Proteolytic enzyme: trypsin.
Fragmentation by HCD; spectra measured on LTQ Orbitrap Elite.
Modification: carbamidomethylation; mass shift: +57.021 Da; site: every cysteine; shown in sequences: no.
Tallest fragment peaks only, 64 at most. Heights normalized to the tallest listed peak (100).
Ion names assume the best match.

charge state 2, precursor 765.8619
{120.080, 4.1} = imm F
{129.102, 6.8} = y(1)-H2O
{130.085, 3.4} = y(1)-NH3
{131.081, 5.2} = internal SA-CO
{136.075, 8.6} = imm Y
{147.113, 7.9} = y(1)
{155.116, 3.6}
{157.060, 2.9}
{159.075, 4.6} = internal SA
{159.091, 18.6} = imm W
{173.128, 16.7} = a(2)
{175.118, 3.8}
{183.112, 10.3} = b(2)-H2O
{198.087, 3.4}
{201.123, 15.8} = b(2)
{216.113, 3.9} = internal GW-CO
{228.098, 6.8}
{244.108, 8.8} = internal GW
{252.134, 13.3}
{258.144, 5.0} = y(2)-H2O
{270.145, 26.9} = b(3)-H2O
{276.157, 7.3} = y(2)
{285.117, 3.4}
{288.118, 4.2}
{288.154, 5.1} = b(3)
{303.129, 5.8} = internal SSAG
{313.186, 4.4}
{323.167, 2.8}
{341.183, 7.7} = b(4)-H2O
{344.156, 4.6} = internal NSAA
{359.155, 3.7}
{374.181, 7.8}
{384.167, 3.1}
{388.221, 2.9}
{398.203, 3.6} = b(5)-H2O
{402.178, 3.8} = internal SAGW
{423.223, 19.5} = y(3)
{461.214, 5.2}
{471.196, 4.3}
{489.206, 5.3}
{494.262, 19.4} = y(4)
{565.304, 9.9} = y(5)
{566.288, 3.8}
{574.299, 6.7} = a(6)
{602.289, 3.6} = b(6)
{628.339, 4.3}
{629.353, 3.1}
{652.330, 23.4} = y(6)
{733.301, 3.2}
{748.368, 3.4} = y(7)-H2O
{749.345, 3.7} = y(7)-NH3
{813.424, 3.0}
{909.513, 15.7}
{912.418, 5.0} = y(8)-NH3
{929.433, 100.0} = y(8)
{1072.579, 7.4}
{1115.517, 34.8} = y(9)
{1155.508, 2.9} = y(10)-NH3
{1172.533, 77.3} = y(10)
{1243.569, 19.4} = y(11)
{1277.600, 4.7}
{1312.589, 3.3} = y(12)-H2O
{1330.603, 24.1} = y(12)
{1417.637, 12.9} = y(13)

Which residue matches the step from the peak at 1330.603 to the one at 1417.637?
The gap is 87.034, which matches serine (S), residue mass 87.032.

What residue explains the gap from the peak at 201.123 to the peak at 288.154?
For a gap of 87.031, the match is serine (S), with residue mass 87.032.

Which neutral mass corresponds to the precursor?
1529.709 Da, obtained as 2 × (m/z − 1.00728).

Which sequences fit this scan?
LSSAGWYNSAAFEK
Confidence in the match: 99%